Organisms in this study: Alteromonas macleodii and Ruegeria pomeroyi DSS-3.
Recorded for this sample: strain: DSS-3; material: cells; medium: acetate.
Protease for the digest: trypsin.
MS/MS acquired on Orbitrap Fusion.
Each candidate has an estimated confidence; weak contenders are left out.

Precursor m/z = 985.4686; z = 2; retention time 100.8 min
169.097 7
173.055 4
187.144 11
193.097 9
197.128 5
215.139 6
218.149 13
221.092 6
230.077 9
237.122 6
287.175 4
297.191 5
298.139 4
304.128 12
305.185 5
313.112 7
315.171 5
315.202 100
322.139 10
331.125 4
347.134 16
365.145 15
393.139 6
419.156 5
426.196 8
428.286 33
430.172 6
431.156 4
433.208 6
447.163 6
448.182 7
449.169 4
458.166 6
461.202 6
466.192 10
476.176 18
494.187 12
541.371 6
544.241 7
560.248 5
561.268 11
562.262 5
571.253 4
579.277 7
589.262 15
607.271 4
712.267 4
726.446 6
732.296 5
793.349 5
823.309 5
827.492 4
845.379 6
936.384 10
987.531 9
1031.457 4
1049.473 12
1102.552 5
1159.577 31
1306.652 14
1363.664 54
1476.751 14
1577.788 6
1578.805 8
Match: GDGYTIGFGDC[+57.0215]TGQILPAK
P(correct): 99%
Theoretical neutral mass: 1968.9251 Da
Precursor error: -1.3 ppm
Explained intensity: 73%
Backbone bonds with an ion: 15 of 18
Source protein: fumarylacetoacetase (hmgB, Q5LVL5)
Protein's organism: Ruegeria pomeroyi
Neutral mass: 1968.923 Da
Order not fixed by the main ion series: G1-D2, G13-Q14, A18-K19
Marked peaks: 169.097 int PA | 173.055 b2 | 187.144 int TI-CO | 193.097 int GY-CO | 197.128 int TI-H2O | 215.139 int TI | 218.149 y2 | 221.092 int GY | 230.077 b3 | 297.191 y3-H2O | 304.128 int GYT-H2O | 315.202 y3 | 322.139 int GYT | 365.145 a4 | 393.139 b4 | 428.286 y4 | 447.163 int C[+57.0215]TGQ | 466.192 a5 | 476.176 b5-H2O | 494.187 b5 | 541.371 y5 | 579.277 a6 | 589.262 b6-H2O | 607.271 b6 | 726.446 y7 | 793.349 b8-H2O | 827.492 y8 | 987.531 y9 | 1102.552 y10 | 1159.577 y11 | 1306.652 y12 | 1363.664 y13 | 1476.751 y14 | 1577.788 y15 | 1578.805 y15 isotope